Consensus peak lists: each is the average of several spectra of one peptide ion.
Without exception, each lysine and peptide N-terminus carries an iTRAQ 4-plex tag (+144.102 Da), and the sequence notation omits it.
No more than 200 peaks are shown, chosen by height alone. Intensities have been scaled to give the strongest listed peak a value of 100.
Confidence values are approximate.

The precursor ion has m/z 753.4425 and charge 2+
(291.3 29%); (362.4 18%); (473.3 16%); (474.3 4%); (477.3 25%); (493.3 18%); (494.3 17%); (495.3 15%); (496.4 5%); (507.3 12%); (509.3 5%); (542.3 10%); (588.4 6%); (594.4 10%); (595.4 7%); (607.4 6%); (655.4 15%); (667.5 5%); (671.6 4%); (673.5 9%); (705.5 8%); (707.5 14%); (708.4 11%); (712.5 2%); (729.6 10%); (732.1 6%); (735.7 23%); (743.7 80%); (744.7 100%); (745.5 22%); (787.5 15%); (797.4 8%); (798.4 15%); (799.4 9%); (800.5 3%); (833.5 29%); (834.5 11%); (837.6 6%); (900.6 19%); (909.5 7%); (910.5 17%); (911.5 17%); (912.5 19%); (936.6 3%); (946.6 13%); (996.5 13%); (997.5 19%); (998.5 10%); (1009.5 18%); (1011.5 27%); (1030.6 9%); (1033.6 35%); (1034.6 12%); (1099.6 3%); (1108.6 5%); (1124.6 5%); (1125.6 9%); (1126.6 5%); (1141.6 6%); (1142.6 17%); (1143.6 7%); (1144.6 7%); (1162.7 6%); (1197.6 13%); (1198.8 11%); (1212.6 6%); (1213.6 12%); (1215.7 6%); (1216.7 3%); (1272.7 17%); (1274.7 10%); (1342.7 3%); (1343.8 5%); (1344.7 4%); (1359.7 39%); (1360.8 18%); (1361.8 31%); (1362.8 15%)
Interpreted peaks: 291.3 -> y1 +K, 477.3 -> y3 +SV, 833.5 -> y6 +NLE, 946.6 -> y7 +L, 1033.6 -> y8 +S, 1274.7 -> y10 +LQ, 473.3 -> b3 +SLQ, 673.5 -> b5 +SL, 787.5 -> b6 +N, 900.6 -> b7 +L, 1215.7 -> b10 +ESV, 588.4 -> y4-H2O, 542.3 -> b4-H2O, 655.4 -> b5-H2O, 1011.5 -> b8-H2O, 1099.6 -> b9-NH3, 1197.6 -> b10-H2O, 744.7 -> precursor-H2O++, 474.3 -> b3 iso1, 834.5 -> y6 iso1, 1034.6 -> y8 iso1, 1198.8 -> b10-H2O iso1, 1216.7 -> b10 iso1
Best match: SLQSLNLESVK [99%]
Mods: only the fixed ones | Formula: C60[13C]6H116N16[15N]2O21 | Share of listed intensity explained: 38% | Protein's organism: Arabidopsis thaliana | Residues the ladder does not order: L2-Q3, S9-V10

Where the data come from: Species of origin: Arabidopsis thaliana. The fragmentation method was CID. The fragment scans are low resolution (about ±0.5 m/z).